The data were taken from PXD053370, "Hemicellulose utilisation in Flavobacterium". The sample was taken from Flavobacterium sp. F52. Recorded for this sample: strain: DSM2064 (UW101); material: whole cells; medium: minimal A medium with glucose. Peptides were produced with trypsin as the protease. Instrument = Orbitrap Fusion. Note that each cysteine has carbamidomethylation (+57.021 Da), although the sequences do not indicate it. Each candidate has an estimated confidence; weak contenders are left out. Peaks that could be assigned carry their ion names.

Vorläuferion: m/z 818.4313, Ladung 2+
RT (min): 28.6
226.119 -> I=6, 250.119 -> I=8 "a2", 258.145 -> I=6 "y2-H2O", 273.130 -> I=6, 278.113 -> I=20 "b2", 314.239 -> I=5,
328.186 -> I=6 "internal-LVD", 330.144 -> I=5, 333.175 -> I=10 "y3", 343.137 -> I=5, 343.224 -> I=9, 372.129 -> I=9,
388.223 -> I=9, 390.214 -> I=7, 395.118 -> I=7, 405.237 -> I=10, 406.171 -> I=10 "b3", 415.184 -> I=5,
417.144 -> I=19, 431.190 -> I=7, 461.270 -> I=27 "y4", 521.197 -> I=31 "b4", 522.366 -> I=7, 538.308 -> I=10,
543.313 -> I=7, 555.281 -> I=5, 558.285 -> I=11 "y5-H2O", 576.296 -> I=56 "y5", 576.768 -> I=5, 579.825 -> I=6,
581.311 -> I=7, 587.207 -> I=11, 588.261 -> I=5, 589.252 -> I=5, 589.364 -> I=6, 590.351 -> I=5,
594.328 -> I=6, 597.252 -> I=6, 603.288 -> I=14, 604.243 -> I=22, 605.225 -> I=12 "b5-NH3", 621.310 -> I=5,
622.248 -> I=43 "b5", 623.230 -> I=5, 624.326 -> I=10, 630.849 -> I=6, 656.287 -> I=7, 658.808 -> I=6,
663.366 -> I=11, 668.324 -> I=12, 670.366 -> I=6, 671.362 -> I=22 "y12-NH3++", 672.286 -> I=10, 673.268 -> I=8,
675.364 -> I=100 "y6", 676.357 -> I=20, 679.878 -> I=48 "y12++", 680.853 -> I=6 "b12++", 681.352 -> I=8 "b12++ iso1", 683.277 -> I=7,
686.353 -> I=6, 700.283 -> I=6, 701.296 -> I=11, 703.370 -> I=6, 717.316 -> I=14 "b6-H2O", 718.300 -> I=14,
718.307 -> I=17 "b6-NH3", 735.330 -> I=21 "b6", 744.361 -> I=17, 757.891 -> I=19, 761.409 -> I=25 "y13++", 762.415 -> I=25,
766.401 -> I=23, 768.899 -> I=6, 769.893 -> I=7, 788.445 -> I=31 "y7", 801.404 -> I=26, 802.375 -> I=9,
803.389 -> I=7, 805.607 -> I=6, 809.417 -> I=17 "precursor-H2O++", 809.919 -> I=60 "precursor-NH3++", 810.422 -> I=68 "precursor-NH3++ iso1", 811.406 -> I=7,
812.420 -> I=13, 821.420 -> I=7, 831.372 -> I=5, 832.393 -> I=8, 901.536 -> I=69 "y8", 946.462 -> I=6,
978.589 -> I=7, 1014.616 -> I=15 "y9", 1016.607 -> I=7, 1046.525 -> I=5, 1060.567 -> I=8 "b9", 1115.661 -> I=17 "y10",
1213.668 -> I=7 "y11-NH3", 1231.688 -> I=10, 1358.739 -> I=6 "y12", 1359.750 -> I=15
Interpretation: NYQDTILLVDKGEK
Posterior probability: 0.99
Mods: none
Theoretical neutral mass: 1634.8516 Da
Backbone bonds with an ion: 12 of 13
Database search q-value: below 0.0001
Measured neutral mass: 1634.848 Da
Stretches of unproven order: E13-K14